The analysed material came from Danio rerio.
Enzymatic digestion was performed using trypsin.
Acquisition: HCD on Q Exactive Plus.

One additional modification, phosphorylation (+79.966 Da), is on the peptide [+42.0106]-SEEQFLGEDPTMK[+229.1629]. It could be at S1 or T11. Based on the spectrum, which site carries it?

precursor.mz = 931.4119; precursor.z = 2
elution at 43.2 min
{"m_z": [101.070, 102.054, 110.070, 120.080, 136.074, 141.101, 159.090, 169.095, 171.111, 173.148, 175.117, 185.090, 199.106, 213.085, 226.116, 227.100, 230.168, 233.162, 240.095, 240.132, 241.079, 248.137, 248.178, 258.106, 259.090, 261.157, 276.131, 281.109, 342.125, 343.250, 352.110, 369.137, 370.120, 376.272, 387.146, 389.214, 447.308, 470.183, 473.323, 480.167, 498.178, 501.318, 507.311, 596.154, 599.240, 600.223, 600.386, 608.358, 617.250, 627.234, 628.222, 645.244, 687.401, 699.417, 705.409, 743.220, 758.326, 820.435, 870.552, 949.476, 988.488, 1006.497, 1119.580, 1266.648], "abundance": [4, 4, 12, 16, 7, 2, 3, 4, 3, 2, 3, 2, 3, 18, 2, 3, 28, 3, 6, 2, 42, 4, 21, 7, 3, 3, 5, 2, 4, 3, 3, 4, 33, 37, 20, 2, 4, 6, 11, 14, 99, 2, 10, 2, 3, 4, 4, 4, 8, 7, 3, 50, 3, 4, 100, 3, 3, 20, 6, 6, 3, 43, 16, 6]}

The modification is on S1: [+42.0106]-S[+79.9663]EEQFLGEDPTMK[+229.1629]. The modification must be on S1, not on T11, to fit y4 at 705.409, y5 at 820.435 and y7 at 1006.497.

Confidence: high
Peaks accounted for:
y1 +K[+229.1629]: 376.272
y2 +M: 507.311
y3 +T: 608.358
y4 +P: 705.409
y5 +D: 820.435
y6 +E: 949.476
y7 +G: 1006.497
y8 +L: 1119.580
y9 +F: 1266.648
b4: 596.154
b5 +F: 743.220
y4-H2O: 687.401
y7-H2O: 988.488
b2-H3PO4: 241.079
b3-H3PO4: 370.120
b4-H3PO4: 498.178
b5-H3PO4: 645.244
b6-H3PO4: 758.326
LG internal: 171.111
DP-CO internal: 185.090
PT internal: 199.106
DP internal: 213.085
FL-CO internal: 233.162
EQ-H2O internal: 240.095
QF-CO internal: 248.137
EQ internal: 258.106
EE internal: 259.090
FL internal: 261.157
QF internal: 276.131
EDP internal: 342.125
EEQ-H2O internal: 369.137
EEQ internal: 387.146
QFL internal: 389.214
imm Q: 101.070
imm E: 102.054
imm F: 120.080
cleaved tag: 230.168